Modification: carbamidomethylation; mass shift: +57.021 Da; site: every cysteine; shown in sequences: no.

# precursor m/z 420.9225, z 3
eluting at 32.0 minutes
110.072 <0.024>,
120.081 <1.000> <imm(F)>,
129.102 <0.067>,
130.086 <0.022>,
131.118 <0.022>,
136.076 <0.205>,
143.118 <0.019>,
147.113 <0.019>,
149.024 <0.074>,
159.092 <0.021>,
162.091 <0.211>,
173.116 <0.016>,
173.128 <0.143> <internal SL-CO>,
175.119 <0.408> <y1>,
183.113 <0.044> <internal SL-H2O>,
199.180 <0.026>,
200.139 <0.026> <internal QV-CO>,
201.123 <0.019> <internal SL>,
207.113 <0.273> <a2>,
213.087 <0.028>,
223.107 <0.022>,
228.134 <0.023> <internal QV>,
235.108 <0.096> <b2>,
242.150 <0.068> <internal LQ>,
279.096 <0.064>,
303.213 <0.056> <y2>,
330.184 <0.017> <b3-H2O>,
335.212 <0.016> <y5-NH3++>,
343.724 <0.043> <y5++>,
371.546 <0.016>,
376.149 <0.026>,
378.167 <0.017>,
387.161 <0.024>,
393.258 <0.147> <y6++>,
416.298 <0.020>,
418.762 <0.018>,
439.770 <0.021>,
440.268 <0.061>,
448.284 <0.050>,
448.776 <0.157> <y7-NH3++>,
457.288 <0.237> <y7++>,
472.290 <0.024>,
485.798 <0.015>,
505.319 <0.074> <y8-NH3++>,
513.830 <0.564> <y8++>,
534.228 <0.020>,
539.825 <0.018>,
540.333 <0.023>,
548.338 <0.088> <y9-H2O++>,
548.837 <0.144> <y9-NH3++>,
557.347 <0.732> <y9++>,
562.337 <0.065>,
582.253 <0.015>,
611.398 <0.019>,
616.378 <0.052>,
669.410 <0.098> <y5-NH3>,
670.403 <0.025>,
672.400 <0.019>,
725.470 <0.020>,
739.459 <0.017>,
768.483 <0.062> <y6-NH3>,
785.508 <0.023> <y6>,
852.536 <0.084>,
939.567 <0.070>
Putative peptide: FSLQVNIRKR
Match confidence: confident, 99%
Modified residues: none
Chemical formula: C56H97N19O14
Calculated mass: 1259.7462 Da
Error: -0.5 ppm
Bonds covered: 7 of 9
Observed mass: 1259.746 Da
Order not shown by the fragments: N6-R8

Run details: Species sampled: Homo sapiens. The digest was prepared with trypsin. Fragmentation: HCD.